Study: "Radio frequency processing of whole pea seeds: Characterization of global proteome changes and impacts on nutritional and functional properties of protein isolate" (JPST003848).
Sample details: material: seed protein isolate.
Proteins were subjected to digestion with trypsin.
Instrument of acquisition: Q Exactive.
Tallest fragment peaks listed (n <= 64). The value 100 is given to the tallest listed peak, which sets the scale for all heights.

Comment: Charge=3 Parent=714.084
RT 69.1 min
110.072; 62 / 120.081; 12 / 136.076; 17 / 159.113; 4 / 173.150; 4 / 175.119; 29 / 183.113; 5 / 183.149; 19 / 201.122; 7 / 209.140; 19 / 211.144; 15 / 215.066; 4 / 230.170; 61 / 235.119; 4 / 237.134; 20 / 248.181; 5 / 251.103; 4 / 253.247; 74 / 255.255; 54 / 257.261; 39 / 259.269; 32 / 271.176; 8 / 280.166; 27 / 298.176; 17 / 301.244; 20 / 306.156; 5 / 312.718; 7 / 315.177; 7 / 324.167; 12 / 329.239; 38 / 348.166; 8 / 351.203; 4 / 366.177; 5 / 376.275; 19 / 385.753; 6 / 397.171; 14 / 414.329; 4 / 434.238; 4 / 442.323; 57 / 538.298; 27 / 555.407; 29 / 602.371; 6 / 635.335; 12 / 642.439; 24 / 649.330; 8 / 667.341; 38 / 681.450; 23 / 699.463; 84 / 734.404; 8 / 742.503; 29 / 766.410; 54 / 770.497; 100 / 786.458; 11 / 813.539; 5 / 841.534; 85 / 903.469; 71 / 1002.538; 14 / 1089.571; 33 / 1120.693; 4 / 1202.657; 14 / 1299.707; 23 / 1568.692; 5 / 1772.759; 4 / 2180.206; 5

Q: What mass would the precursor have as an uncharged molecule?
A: Neutral mass: 2139.230 Da; formula: (m/z − 1.00728) × 3.

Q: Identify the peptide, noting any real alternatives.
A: (tmt)-VILSGAAPLSVHVESYLR
Conf.: 99%

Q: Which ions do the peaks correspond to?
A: 770.497 b6, 841.534 b7, 699.463 b5, 903.469 y7, 110.072 immonium H, 230.170 cleaved tag, 442.323 b2, 766.410 y6, 329.239 b1, 667.341 y5, 1089.571 y9, 742.503 a6, 175.119 y1, 555.407 b3, 538.298 y4, 280.166 internal PLS-H2O, 642.439 b4, 681.450 b5-H2O, 1299.707 y11, 301.244 a1, 237.134 internal VH, 183.149 internal PL-CO, 209.140 internal VH-CO, 136.076 immonium Y, 298.176 internal PLS, 211.144 internal PL, 1202.657 y10, 1002.538 y8, 324.167 internal SVH, 271.176 y2-NH3, 649.330 y5-H2O, 348.166 internal HVE-H2O, 201.122 internal LS, 813.539 a7, 306.156 internal SVH-H2O, 183.113 internal LS-H2O, 366.177 internal HVE, 434.238 y3-NH3, 414.329 a2, 251.103 internal SY, 1120.693 b10-H2O

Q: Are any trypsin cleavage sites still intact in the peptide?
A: No site was missed.

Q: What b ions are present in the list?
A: b1, b2, b3, b4, b5, b6 and b7.

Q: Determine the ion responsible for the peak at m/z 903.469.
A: Ion y7 is the peak at m/z 903.469: the last 7 residues (HVESYLR), charge 1+.